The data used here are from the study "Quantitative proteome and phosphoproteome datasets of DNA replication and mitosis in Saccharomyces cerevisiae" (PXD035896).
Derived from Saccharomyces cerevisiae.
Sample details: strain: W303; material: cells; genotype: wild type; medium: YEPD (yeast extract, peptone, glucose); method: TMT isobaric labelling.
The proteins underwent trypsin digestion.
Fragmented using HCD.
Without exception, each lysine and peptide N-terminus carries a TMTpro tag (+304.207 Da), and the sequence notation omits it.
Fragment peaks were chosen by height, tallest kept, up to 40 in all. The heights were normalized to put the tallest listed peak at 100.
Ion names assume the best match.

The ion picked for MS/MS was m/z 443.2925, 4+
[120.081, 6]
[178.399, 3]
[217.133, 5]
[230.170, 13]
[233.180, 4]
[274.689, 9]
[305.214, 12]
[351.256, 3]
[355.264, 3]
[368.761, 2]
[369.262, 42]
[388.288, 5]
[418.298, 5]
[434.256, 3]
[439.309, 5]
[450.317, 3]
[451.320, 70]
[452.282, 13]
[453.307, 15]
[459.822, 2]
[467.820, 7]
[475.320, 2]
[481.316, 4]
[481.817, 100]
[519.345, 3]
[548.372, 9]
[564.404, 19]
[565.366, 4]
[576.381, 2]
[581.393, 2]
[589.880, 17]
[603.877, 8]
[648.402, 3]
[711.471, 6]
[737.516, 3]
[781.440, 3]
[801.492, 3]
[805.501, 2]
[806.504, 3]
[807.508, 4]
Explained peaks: [(120.08, "F immonium"), (305.21, "tag ion"), (369.26, "b1(2+)"), (451.32, "y1"), (453.31, "b3(2+)"), (481.82, "b4(2+)"), (564.40, "y2"), (603.88, "b6(2+)"), (711.47, "y3"), (737.52, "b1")]
First choice: KPAGPFIK
Reliability: 99%
Mods: only the fixed ones
Elemental formula: C66[13C]21H143N13[15N]6O18
Calculated monoisotopic mass: 1769.1385 Da
Mass error: +1.3 ppm
Bond coverage: 6 of 7
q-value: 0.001
Protein match: ARS-binding factor 2, mitochondrial (ABF2, Q02486)
Taxon: Saccharomyces cerevisiae
Measured neutral mass: 1769.141 Da
Residues the ladder does not order: P2-A3